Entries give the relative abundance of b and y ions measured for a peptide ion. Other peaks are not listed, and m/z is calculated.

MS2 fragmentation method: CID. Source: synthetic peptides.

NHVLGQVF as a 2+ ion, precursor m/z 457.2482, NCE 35
166.086 44 y1
252.109 1 b2
265.155 21 y2
325.174 4 b6²⁺
351.178 4 b3
374.709 74 b7²⁺
393.213 1 y3
450.235 2 y4
464.262 5 b4
521.283 2 b5
563.319 2 y5
649.342 44 b6
662.387 1 y6
748.410 100 b7

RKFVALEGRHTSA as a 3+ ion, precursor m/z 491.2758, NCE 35
177.087 7 y2
266.174 4 b4²⁺
278.135 7 y3
285.203 17 b2
286.151 4 y5²⁺
301.692 4 b5²⁺
314.662 19 y6²⁺
358.234 19 b6²⁺
379.183 4 y7²⁺
415.194 11 y4
422.756 20 b7²⁺
432.272 59 b3
435.725 24 y8²⁺
451.266 7 b8²⁺
471.244 100 y9²⁺
520.778 4 y10²⁺
529.317 17 b9²⁺
531.340 11 b4
571.295 6 y5
594.312 2 y11²⁺
597.846 30 b10²⁺
602.377 17 b5
628.316 43 y6
648.370 22 b11²⁺
658.359 7 y12²⁺
691.886 17 b12²⁺
715.461 6 b6
757.359 46 y7
844.504 11 b7
870.443 9 y8
941.480 2 y9

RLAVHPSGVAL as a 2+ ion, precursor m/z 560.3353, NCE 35
203.139 1 y2
270.192 1 b2
341.230 5 b3
359.229 1 y4
381.224 6 b7²⁺
390.224 4 y8²⁺
409.735 25 b8²⁺
440.298 11 b4
446.261 9 y5
459.269 76 b9²⁺
482.285 4 y10²⁺
494.788 100 b10²⁺
543.314 59 y6
577.357 56 b5
674.410 1 b6
680.373 5 y7
818.463 1 b8
917.532 2 b9
988.569 1 b10